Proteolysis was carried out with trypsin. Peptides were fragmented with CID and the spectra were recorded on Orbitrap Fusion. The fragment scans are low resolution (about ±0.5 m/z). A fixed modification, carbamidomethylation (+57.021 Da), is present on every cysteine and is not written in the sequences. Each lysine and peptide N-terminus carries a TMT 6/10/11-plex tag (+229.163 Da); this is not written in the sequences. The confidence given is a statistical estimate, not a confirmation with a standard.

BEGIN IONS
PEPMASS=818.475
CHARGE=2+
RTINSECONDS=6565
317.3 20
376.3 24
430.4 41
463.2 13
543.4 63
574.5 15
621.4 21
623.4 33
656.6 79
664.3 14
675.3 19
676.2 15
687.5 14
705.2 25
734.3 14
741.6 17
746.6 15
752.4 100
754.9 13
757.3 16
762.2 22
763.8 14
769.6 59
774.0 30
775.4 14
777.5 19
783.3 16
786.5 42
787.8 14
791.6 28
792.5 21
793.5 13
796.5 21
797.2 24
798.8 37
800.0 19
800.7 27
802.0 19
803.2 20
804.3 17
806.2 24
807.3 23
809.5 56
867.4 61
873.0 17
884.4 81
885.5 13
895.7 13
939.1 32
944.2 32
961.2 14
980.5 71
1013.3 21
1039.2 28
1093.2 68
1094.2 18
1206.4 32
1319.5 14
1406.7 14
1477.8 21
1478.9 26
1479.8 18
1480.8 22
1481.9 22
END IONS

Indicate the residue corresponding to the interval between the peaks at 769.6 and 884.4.
Measured gap 114.8 versus residue mass 115.0: a match to aspartate (D).

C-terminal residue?
K, lysine.

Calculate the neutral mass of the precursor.
From (m/z − 1.00728) × 2 we get 1634.935 Da.

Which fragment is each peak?
317.3 is b1, 376.3 is y1, 430.4 is b2, 463.2 is y2, 543.4 is b3, 623.4 is y3, 656.6 is b4, 734.3 is y4-H2O, 752.4 is y4, 769.6 is b5, 809.5 is precursor-H2O++, 867.4 is y5, 884.4 is b6, 885.5 is b6 iso1, 980.5 is y6, 1206.4 is y8

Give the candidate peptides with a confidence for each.
- SLILLDECSK, 0.99

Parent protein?
FAST kinase domain-containing protein 2, mitochondrial (FASTKD2, Q9NYY8), residues 359 to 368.

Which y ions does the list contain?
y1, y2, y3, y4, y5, y6 and y8.